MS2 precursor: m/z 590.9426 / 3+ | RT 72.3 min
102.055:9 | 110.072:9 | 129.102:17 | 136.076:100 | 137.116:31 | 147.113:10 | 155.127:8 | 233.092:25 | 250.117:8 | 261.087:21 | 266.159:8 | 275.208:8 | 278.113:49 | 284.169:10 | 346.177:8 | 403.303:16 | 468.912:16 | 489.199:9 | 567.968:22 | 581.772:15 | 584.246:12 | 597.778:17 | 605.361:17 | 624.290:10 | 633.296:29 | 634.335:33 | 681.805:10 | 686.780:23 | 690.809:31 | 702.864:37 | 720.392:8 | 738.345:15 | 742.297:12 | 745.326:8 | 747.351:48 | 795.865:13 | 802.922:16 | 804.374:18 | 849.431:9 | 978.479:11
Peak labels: 136.08 is imm. Y | 278.11 is b_2 | 747.35 is y_13++ | 690.81 is y_12++ | 633.30 is y_11++ | 261.09 is b_2-NH3 | 804.37 is y_14++ | 129.10 is y_1-H2O | 597.78 is y_10++ | 605.36 is y_5 | 403.30 is y_3 | 738.35 is y_13-H2O++ | 795.87 is y_14-NH3++ | 978.48 is y_8 | 147.11 is y_1 | 624.29 is y_11-H2O++ | 681.81 is y_12-H2O++ | 102.06 is imm. E | 849.43 is y_7 | 489.20 is b_4-NH3 | 720.39 is y_6 | 250.12 is a_2 | 275.21 is y_2
Rank 1: YNLDASEEEDSN[Deamidated]KKK - near certain
Chemical formula: C73H115N19O32 | Calculated monoisotopic mass: 1769.7956 Da | Explained intensity: 62% | Bonds covered: 12 of 14 | From protein: Zinc finger Ran-binding domain-containing protein 2 (ZRANB2, O95218) | Position in protein: 183-197 | Organism: Homo sapiens | Measured neutral mass: 1769.806 Da

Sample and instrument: This sample is of Homo sapiens origin. Sample conditions: material: prostate tissue, FFPE radical prostatectomy; extract: whole cell protein extract, FASP digest; method: super-SILAC spike-in, SAX fractionation, Q Exactive. Proteins were subjected to digestion with trypsin. Fragmentation: HCD.